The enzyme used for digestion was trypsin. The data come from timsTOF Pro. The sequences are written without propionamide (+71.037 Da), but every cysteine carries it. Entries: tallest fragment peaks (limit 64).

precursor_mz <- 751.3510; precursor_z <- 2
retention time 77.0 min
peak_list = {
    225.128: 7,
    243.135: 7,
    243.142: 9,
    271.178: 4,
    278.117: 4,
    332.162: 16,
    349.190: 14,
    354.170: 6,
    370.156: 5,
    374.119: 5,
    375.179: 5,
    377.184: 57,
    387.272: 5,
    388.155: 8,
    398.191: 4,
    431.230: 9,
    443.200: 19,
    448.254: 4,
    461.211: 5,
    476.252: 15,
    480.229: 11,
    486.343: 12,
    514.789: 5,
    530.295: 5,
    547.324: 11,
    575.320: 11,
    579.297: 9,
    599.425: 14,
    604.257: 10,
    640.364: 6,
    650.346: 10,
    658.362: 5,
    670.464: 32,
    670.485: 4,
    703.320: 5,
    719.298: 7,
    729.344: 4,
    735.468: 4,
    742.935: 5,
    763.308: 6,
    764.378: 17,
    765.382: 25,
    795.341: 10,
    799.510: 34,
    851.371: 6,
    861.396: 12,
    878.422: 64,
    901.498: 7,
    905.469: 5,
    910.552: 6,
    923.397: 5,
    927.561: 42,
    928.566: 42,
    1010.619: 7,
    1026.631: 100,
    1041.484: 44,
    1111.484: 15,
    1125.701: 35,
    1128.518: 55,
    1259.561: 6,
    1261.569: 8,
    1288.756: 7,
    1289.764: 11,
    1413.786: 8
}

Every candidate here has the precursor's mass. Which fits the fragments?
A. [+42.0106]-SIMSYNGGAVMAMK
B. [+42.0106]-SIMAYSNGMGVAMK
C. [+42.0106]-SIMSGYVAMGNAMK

A, which is [+42.0106]-SIMSYNGGAVMAMK. Ion types: b and y; matched: 13 for A, 5 for B and 6 for C.

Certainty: near certain, 99%
Assignments: 225.128 = b2-H2O, 243.135 = b2, 332.162 = y3-NH3, 349.190 = y3, 443.200 = b4-H2O, 461.211 = b4, 480.229 = y4, 579.297 = y5, 650.346 = y6, 764.378 = y8, 795.341 = b7, 861.396 = y9-NH3, 878.422 = y9, 923.397 = b9, 1041.484 = y10, 1111.484 = y11-NH3, 1128.518 = y11, 1259.561 = y12
Likely also present: VNYVVQEAIVVIR (2+), giving 377.184 = b3, 387.272 = y3, 476.252 = b4, 486.343 = y4, 575.320 = b5, 599.425 = y5, 670.464 = y6, 927.561 = y8, 1026.631 = y9, 1125.701 = y10, 1288.756 = y11